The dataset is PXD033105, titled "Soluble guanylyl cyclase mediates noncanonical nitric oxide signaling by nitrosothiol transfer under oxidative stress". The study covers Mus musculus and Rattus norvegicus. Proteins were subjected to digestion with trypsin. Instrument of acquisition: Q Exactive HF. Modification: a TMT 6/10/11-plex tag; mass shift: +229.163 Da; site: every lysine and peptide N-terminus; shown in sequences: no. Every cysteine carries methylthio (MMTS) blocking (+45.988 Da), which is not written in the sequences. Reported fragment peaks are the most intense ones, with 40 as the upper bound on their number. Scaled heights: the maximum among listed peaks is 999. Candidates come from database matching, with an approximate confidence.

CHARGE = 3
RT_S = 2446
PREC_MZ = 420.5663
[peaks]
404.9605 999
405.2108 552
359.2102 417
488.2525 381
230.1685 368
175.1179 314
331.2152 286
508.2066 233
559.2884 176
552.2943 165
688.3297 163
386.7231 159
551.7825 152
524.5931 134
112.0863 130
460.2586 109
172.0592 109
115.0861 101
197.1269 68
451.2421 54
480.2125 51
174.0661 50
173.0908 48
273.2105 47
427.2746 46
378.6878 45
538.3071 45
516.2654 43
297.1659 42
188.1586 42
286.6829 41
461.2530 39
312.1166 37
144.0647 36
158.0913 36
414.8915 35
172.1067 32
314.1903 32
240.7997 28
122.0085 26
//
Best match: EEAEQIRR, probability 95% or EEAEQLRR, probability 5%
Leucine and isoleucine cannot be told apart here.
PTMs: only the fixed ones; Theoretical neutral mass: 1258.6833 Da; Mass error: -4.9 ppm; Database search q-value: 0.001; Order taken from the database: Q5-I6
Fragment ions, taking the likeliest candidate: 175.1179 is y1, 331.2152 is y2, 286.6829 is y4 2+, 386.7231 is y6 2+, 451.2421 is y7 2+, 359.2102 is b1, 488.2525 is b2, 559.2884 is b3, 688.3297 is b4, 158.0913 is y1-NH3, 314.1903 is y2-NH3, 427.2746 is y3-NH3, 460.2586 is a2, 414.8915 is parent-NH3 3+, 112.0863 is immonium R-NH3, 230.1685 is whole tag